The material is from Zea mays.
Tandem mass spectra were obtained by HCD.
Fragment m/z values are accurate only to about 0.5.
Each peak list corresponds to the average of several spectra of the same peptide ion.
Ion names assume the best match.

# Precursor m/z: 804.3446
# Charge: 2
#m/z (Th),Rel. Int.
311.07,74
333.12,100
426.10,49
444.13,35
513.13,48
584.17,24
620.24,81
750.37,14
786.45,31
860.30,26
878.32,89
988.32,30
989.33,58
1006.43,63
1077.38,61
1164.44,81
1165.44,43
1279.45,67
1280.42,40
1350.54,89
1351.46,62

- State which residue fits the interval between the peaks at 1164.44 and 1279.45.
  The residue mass of aspartate (D) is 115.03, which matches the gap of 115.01.

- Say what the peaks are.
  b3-H2O 311.07, y2 333.12, b4-H2O 426.10, b4 444.13, b5-H2O 513.13, b6-H2O 584.17, y5 620.24, y7-H2O 860.30, y7 878.32, b9 988.32, y8 1006.43, y9 1077.38, y10 1164.44, y10 13C 1165.44, y11 1279.45, y11 13C 1280.42, y12 1350.54, y12 13C 1351.46

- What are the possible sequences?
  EQADSAQEEASEWK
Posterior probability: 99%

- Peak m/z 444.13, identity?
  Peak m/z 444.13 -> b4: the first 4 residues (EQAD), charge 1+.

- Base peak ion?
  At m/z 333.12: y2, corresponding to the last 2 residues (WK), charge 1+.

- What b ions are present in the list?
  b4 and b9.